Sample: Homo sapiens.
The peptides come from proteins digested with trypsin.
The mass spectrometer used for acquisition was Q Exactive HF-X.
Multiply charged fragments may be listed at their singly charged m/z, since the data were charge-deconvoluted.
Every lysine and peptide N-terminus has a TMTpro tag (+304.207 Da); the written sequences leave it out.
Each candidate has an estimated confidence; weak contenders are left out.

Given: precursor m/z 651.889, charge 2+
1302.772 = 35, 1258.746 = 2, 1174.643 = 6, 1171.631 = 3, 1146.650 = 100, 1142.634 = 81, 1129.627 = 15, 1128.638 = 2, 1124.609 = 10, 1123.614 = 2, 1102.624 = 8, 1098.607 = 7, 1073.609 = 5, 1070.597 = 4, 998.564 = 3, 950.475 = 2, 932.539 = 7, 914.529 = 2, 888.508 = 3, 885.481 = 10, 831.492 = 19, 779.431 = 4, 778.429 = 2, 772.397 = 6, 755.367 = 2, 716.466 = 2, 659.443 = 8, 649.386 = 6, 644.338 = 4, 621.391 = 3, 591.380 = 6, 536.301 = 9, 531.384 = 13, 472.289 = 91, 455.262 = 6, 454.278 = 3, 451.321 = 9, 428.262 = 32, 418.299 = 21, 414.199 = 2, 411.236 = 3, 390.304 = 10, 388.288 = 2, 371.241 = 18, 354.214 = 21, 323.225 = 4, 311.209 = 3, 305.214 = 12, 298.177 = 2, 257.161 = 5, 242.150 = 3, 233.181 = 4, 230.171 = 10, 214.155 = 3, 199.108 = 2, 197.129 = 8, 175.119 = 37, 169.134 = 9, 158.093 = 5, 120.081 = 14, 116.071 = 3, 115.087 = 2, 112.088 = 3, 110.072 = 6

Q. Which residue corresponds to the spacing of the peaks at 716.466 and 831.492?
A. Difference 115.026, in line with aspartate (D) (residue mass 115.027).

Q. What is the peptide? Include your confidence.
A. LLQGDTPVR [99%]

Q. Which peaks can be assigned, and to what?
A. {"112.088": "R-NH3 immonium", "158.093": "y1-NH3", "175.119": "y1", "257.161": "y2-NH3", "298.177": "int. TPV", "305.214": "tag ion", "354.214": "y3-NH3", "371.241": "y3", "390.304": "a1", "414.199": "int. LQGD", "418.299": "b1", "454.278": "y4-H2O", "455.262": "y4-NH3", "472.289": "y4", "531.384": "b2", "644.338": "y6", "659.443": "b3", "716.466": "b4", "755.367": "y7-NH3", "772.397": "y7", "831.492": "b5", "885.481": "y8", "914.529": "b6-H2O", "932.539": "b6", "1302.772": "precursor"}

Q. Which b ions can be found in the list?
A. b1, b2, b3, b4, b5 and b6.

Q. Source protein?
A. Periostin (POSTN, Q15063), residues 807 to 815.